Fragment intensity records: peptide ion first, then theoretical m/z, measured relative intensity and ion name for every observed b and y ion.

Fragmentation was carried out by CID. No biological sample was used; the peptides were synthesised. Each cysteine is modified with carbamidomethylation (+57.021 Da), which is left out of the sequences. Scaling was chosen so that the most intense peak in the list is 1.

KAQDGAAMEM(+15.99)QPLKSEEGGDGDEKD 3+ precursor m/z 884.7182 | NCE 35
262.140,0.022 [y2+]  286.145,0.002 [b6++]  328.198,0.025 [b3+]  387.184,0.011 [b8++]  391.182,0.197 [y3+]
443.225,0.363 [b4+]  451.705,0.006 [b9++]  461.175,0.003 [y9++]  500.246,0.011 [b5+]  506.209,0.011 [y4+]
525.223,0.018 [b10++]  563.231,0.302 [y5+]  569.213,0.003 [y11++]  571.283,0.074 [b6+]  589.252,0.025 [b11++]
633.260,0.031 [y12++]  637.779,0.039 [b12++]  642.321,0.080 [b7+]  678.258,0.030 [y6+]  694.321,0.054 [b13++]
735.279,0.065 [y7+]  738.328,0.226 [y14++]  758.368,0.029 [b14++]  773.361,0.107 [b8+]  792.301,0.193 [y8+]
801.884,0.056 [b15++]  802.358,0.056 [y15++]  866.406,0.147 [b16++]  875.875,0.055 [y16++]  902.404,0.109 [b9+]
921.343,0.117 [y9+]  930.927,0.158 [b17++]  940.397,0.070 [y17++]  959.438,0.049 [b18++]  987.948,0.024 [b19++]
1005.917,0.117 [y18++]  1041.436,0.179 [y19++]  1045.462,0.487 [b20++]  1049.439,0.059 [b10+]  1050.386,0.081 [y10+]
1073.973,0.217 [b21++]  1076.954,0.033 [y20++]  1105.465,1.000 [y21++]  1131.486,0.850 [b22++]  1137.418,0.247 [y11+]
1162.978,0.159 [y22++]  1177.498,0.159 [b11+]  1196.007,0.431 [b23++]  1227.008,0.092 [y23++]  1260.055,0.015 [b24++]
1262.526,0.359 [y24++]  1265.513,0.060 [y12+]  1274.550,0.003 [b12+]  1378.597,0.013 [y13+]  1387.634,0.061 [b13+]
1475.650,0.130 [y14+]  1515.729,0.018 [b14+]  1602.761,0.001 [b15+]  1603.708,0.010 [y15+]  1731.804,0.008 [b16+]
1750.744,0.015 [y16+]  1860.847,0.001 [b17+]

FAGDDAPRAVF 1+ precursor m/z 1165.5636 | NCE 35
336.192,0.001 [y3+]  391.161,0.002 [b4+]  492.293,0.024 [y4+]  506.188,0.004 [b5+]  577.225,0.005 [b6+]
589.346,0.101 [y5+]  660.383,1.000 [y6+]  674.278,0.002 [b7+]  775.410,0.478 [y7+]  830.379,0.076 [b8+]
890.437,0.011 [y8+]  901.416,0.046 [b9+]  947.458,0.041 [y9+]  1000.485,0.119 [b10+]  1018.495,0.117 [y10+]

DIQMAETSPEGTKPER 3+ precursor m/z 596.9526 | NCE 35
175.119,0.004 [y1+]  201.111,0.186 [y3++]  229.118,0.112 [b2+]  265.158,0.007 [y4++]  304.162,0.011 [y2+]
315.682,0.003 [y5++]  344.193,0.011 [y6++]  357.177,0.284 [b3+]  401.214,0.021 [y3+]  408.714,0.016 [y7++]
457.241,0.216 [y8++]  488.217,0.168 [b4+]  500.757,0.383 [y9++]  551.280,0.405 [y10++]  559.254,0.212 [b5+]
615.802,0.706 [y11++]  630.357,0.006 [y5+]  651.320,0.846 [y12++]  687.378,0.008 [y6+]  688.297,0.107 [b6+]
716.840,1.000 [y13++]  780.870,0.980 [y14++]  789.345,0.099 [b7+]  816.421,0.018 [y7+]  837.412,0.007 [y15++]
876.377,0.092 [b8+]  913.474,0.003 [y8+]  973.430,0.001 [b9+]  1000.506,0.006 [y9+]  1101.553,0.001 [y10+]
1102.472,0.001 [b10+]  1260.541,0.001 [b12+]

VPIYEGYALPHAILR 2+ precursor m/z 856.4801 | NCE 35
288.203,0.019 [y2+]  310.213,0.010 [b3+]  401.287,0.037 [y3+]  410.264,0.006 [y7++]  472.324,0.050 [y4+]
473.276,0.049 [b4+]  527.314,0.006 [y9++]  555.825,0.031 [y10++]  602.318,0.087 [b5+]  609.383,0.037 [y5+]
620.346,0.014 [y11++]  656.340,0.005 [b12++]  659.340,0.034 [b6+]  701.878,0.172 [y12++]  706.436,1.000 [y6+]
712.882,0.006 [b13++]  758.420,0.075 [y13++]  769.424,0.014 [b14++]  806.946,0.331 [y14++]  819.520,0.316 [y7+]
822.403,0.116 [b7+]  890.557,0.324 [y8+]  893.440,0.156 [b8+]  1006.524,0.245 [b9+]  1053.620,0.110 [y9+]
1103.577,0.005 [b10+]  1110.642,0.366 [y10+]  1239.684,0.187 [y11+]  1240.636,0.170 [b11+]  1311.673,0.041 [b12+]
1402.748,0.102 [y12+]  1424.757,0.033 [b13+]  1515.832,0.027 [y13+]  1537.841,0.037 [b14+]  1612.885,0.002 [y14+]

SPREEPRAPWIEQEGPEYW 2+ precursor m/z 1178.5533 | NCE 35
341.193,0.013 [b3+]  368.160,0.015 [y2+]  470.236,0.091 [b4+]  594.256,0.030 [y4+]  599.278,0.633 [b5+]
603.804,0.007 [b10++]  651.277,0.054 [y5+]  660.346,0.020 [b11++]  696.331,0.016 [b6+]  724.868,0.201 [b12++]
780.320,0.030 [y6+]  788.897,0.130 [b13++]  830.891,0.032 [y13++]  852.432,0.093 [b7+]  853.418,0.951 [b14++]
879.418,0.033 [y14++]  881.929,0.134 [b15++]  908.378,0.077 [y7+]  923.469,0.055 [b8+]  930.455,0.058 [b16++]
994.977,0.886 [b17++]  1020.522,0.015 [b9+]  1037.421,0.015 [y8+]  1076.508,0.237 [b18++]  1086.511,1.000 [y17++]
1150.505,0.013 [y9+]  1206.601,0.021 [b10+]  1319.686,0.042 [b11+]  1336.584,0.005 [y10+]  1433.637,0.101 [y11+]
1448.728,0.158 [b12+]  1504.674,0.034 [y12+]  1576.787,0.008 [b13+]  1660.775,0.017 [y13+]  1705.829,0.019 [b14+]
1757.828,0.694 [y14+]  1762.851,0.008 [b15+]  1886.871,0.052 [y15+]

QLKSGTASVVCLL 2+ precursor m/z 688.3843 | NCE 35
242.150,0.068 [b2+]  245.186,0.071 [y2+]  370.245,0.051 [b3+]  387.211,0.069 [b8++]  405.217,0.337 [y3+]
457.277,0.029 [b4+]  486.280,0.170 [b10++]  504.285,0.227 [y4+]  514.298,0.051 [b5+]  566.295,0.410 [b11++]
603.353,0.128 [y5+]  615.346,0.093 [b6+]  622.837,1.000 [b12++]  624.355,0.106 [y12++]  690.385,0.002 [y6+]
761.423,0.049 [y7+]  773.415,0.078 [b8+]  862.470,0.029 [y8+]  872.484,0.301 [b9+]  919.492,0.042 [y9+]
971.552,0.470 [b10+]  1006.524,0.097 [y10+]  1131.583,0.127 [b11+]  1134.619,0.104 [y11+]  1244.667,0.021 [b12+]
1247.703,0.008 [y12+]

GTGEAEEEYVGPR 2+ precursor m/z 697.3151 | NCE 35
216.098,0.003 [b3+]  272.172,0.125 [y2+]  329.193,1.000 [y3+]  345.140,0.090 [b4+]  416.178,0.070 [b5+]
425.209,0.007 [y7++]  428.262,0.382 [y4+]  489.730,0.001 [y8++]  525.249,0.020 [y9++]  545.220,0.115 [b6+]
589.770,0.027 [y10++]  591.325,0.451 [y5+]  618.281,0.248 [y11++]  668.804,0.020 [y12++]  674.263,0.120 [b7+]
720.367,0.462 [y6+]  803.305,0.155 [b8+]  849.410,0.755 [y7+]  966.369,0.153 [b9+]  978.453,0.644 [y8+]
1049.490,0.670 [y9+]  1065.437,0.680 [b10+]  1122.459,0.105 [b11+]  1178.532,0.018 [y10+]  1219.511,0.013 [b12+]
1235.554,0.051 [y11+]

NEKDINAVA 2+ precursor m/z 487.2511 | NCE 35
189.123,0.028 [y2+]  244.093,0.019 [b2+]  244.111,0.019 [b4++]  260.160,0.005 [y3+]  365.708,0.001 [y7++]
372.188,0.022 [b3+]  374.203,0.014 [y4+]  393.193,0.151 [b7++]  430.230,0.007 [y8++]  442.727,1.000 [b8++]
600.299,0.031 [b5+]  602.314,0.006 [y6+]  714.342,0.016 [b6+]  730.409,0.038 [y7+]  785.379,0.186 [b7+]
859.452,0.001 [y8+]  884.447,0.004 [b8+]

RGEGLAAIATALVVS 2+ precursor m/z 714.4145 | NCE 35
205.118,0.005 [y2+]  214.130,0.001 [b2+]  304.187,0.014 [y3+]  328.180,0.002 [b7++]  343.172,0.009 [b3+]
400.194,0.003 [b4+]  417.271,0.013 [y4+]  420.240,0.006 [b9++]  470.764,0.019 [b10++]  488.308,0.013 [y5+]
506.283,0.100 [b11++]  513.278,0.007 [b5+]  562.825,0.507 [b12++]  584.315,0.021 [b6+]  589.356,0.040 [y6+]
612.359,1.000 [b13++]  655.352,0.049 [b7+]  660.393,0.044 [y7+]  661.893,0.735 [b14++]  768.436,0.069 [b8+]
773.477,0.039 [y8+]  839.473,0.038 [b9+]  844.514,0.019 [y9+]  915.551,0.002 [y10+]  940.521,0.022 [b10+]
1011.558,0.064 [b11+]  1028.635,0.002 [y11+]  1085.656,0.005 [y12+]  1124.642,0.104 [b12+]  1214.699,0.001 [y13+]
1223.711,0.083 [b13+]  1271.721,0.001 [y14+]  1322.779,0.001 [b14+]

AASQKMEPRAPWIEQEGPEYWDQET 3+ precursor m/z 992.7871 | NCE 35
309.157,0.002 [b6++]  358.172,0.005 [b4+]  377.167,0.022 [y3+]  422.205,0.001 [b8++]  486.267,0.016 [b5+]
492.194,0.034 [y4+]  500.256,0.062 [b9++]  535.774,0.093 [b10++]  584.301,0.012 [b11++]  617.308,0.026 [b6+]
677.340,0.100 [b12++]  678.273,0.204 [y5+]  733.882,0.476 [b13++]  746.350,0.140 [b7+]  798.404,0.365 [b14++]
841.336,0.098 [y6+]  843.403,0.026 [b8+]  862.433,0.343 [b15++]  926.954,1.000 [b16++]  955.465,0.333 [b17++]
970.379,0.044 [y7+]  999.504,0.008 [b9+]  1067.432,0.132 [y8+]  1067.479,0.132 [y17++]  1068.513,0.579 [b19++]
1116.006,0.306 [y18++]  1124.453,0.272 [y9+]  1150.044,0.745 [b20++]  1167.594,0.004 [b11+]  1180.527,0.030 [y19++]
1243.084,0.692 [b21++]  1246.047,0.054 [y20++]  1253.496,0.094 [y10+]  1300.597,0.408 [b22++]  1310.095,0.043 [y21++]
1353.673,0.006 [b12+]  1364.627,0.388 [b23++]  1374.124,0.014 [y22++]  1381.554,0.076 [y11+]  1417.640,0.027 [y23++]
1429.148,0.038 [b24++]  1466.757,0.006 [b13+]  1510.597,0.100 [y12+]  1595.800,0.005 [b14+]  1623.681,0.035 [y13+]
1723.858,0.001 [b15+]  1809.760,0.001 [y14+]  1906.813,0.026 [y15+]  1909.922,0.005 [b17+]  1977.850,0.004 [y16+]

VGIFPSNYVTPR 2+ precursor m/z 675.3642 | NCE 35
270.181,0.086 [b3+]  272.172,0.080 [y2+]  373.219,0.122 [y3+]  375.201,0.001 [y6++]  417.250,0.100 [b4+]
467.243,0.126 [y8++]  472.288,0.054 [y4+]  514.302,0.018 [b5+]  540.777,0.413 [y9++]  597.319,0.023 [y10++]
601.334,0.010 [b6+]  625.830,0.023 [y11++]  635.351,0.036 [y5+]  715.377,0.014 [b7+]  749.394,0.023 [y6+]
836.426,0.050 [y7+]  878.441,0.021 [b8+]  933.479,1.000 [y8+]  977.509,0.076 [b9+]  1078.557,0.071 [b10+]
1080.547,0.130 [y9+]  1175.609,0.003 [b11+]  1193.631,0.003 [y10+]  1250.653,0.004 [y11+]